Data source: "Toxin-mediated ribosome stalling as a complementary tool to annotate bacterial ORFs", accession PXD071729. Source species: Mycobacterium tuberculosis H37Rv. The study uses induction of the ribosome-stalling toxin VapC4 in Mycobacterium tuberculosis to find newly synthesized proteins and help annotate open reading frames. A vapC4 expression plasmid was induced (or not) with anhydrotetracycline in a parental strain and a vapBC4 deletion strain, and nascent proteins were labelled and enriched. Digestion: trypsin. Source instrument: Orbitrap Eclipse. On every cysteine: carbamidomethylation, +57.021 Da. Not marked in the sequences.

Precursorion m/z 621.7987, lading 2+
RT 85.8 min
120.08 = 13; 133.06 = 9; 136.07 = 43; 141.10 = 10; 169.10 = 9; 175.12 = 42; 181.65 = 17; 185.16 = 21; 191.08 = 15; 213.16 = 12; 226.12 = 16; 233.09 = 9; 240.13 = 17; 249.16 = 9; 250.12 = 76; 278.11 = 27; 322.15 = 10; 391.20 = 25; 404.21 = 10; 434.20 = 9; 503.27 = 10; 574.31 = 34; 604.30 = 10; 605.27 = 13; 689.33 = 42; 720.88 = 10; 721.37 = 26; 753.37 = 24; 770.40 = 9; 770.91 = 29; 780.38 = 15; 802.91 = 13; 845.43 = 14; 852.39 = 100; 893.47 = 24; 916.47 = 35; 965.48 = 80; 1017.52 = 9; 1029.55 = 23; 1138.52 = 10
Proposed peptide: NYLYDAWAAR
Chance of being right: 0.99
Alternatives: none found
Elemental formula: C58H79N15O16 | Theoretical neutral mass: 1241.5829 Da | Backbone bonds with an ion: 6 of 9 | Species: Mycobacterium tuberculosis | Precursor neutral mass: 1241.583 Da
Peak annotations:
136.07	Y immonium
175.12	y1
250.12	a2
278.11	b2
391.20	b3
503.27	y4
574.31	y5
689.33	y6
852.39	y7
965.48	y8